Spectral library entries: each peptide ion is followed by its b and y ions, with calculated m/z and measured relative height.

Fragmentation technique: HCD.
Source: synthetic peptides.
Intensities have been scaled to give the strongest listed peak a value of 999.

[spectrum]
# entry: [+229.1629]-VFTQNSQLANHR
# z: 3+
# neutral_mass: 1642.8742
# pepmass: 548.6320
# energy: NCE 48
#m/z (Th)	relative abundance	ion
329.239	999	b1
476.307	659	b2
175.119	609	y1
497.258	310	y4
577.355	270	b3
610.342	190	y5
312.178	140	y2
705.413	130	b4
426.221	110	y3
738.401	40	y6
819.456	40	b5
825.433	40	y7
906.488	20	b6
156.593	10	y2++
249.133	10	y4++
939.476	10	y8

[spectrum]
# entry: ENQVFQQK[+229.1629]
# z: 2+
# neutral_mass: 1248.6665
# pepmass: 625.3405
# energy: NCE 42
#m/z (Th)	relative abundance	ion
376.276	999	y1
504.334	632	y2
632.393	347	y3
779.461	306	y4
372.151	224	b3
244.093	204	b2
878.530	112	y5

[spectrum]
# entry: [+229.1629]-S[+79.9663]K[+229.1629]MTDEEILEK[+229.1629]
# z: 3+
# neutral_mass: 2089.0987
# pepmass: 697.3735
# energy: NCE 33
#m/z (Th)	relative abundance	ion
618.402	999	y3
551.274	919	b5++
505.318	849	y2
376.276	769	y1
680.317	739	b7++
736.859	519	b8++
731.486	410	y4
989.572	410	y6
615.796	250	b6++
443.237	240	b3++
793.401	230	b9++
847.476	190	y10++
860.529	180	y5
397.169	130	b1
857.922	100	b10++
377.717	90	b2++
493.761	90	b4++
1104.599	90	y7
1205.646	60	y8

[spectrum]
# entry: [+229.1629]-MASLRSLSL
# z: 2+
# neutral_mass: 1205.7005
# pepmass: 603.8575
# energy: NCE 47
#m/z (Th)	relative abundance	ion
519.280	999	b3
432.248	500	b2
361.211	440	b1
219.134	340	y2
394.736	310	b5++
632.364	280	b4
132.102	210	y1
846.504	100	y8
438.252	90	b6++
575.351	70	y5
538.310	50	b8++
775.467	40	y7
494.794	30	b7++
688.435	30	y6
332.218	20	y3
875.497	20	b6
423.756	10	y8++

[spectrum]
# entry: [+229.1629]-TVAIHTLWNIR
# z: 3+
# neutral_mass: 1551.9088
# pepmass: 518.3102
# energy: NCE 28
#m/z (Th)	relative abundance	ion
614.407	999	b4
501.323	634	b3
802.457	500	y6
376.237	461	b5++
588.325	423	y4
701.409	365	y5
426.761	307	b6++
470.262	135	y7++
402.246	115	y3
175.119	96	y1
430.286	96	b2
483.303	77	b7++
288.203	38	y2
331.218	38	b1
939.516	38	y7
751.466	19	b5

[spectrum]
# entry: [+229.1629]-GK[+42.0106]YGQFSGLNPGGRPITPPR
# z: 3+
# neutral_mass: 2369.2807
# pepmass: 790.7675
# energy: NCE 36
#m/z (Th)	relative abundance	ion
680.409	999	y6
805.441	949	b5
457.297	659	b2
1096.562	599	b8
875.971	490	y17++
845.947	440	b14++
369.224	410	y3
175.119	400	y1
620.361	400	b3
524.307	380	y10++
677.382	370	b4
1098.592	360	b19++
952.509	350	b6
957.503	350	y18++
403.224	340	b5++
1001.539	320	b17++
783.431	260	y15++
581.328	250	y11++
476.758	210	b6++
1209.646	210	b9

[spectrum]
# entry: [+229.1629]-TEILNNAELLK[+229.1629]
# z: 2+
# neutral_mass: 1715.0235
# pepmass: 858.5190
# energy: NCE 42
#m/z (Th)	relative abundance	ion
460.260	999	b2
376.276	659	y1
573.345	440	b3
331.218	260	b1
489.360	250	y2
686.429	190	b4
602.444	150	y3
800.472	140	b5
914.514	130	b6
1114.594	100	b8
572.350	70	y8++
731.486	70	y4
802.524	70	y5
985.552	70	b7
916.567	40	y6
1030.609	40	y7
1143.693	40	y8
1340.762	30	b10
1227.678	20	b9

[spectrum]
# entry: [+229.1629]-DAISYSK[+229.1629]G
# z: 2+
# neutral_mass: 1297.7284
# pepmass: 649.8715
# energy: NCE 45
#m/z (Th)	relative abundance	ion
345.197	999	b1
416.234	859	b2
529.318	450	b3
616.350	360	b4
520.329	260	y3
770.425	230	y5
433.297	160	y2
683.393	150	y4
779.414	120	b5
866.446	80	b6
954.546	60	y7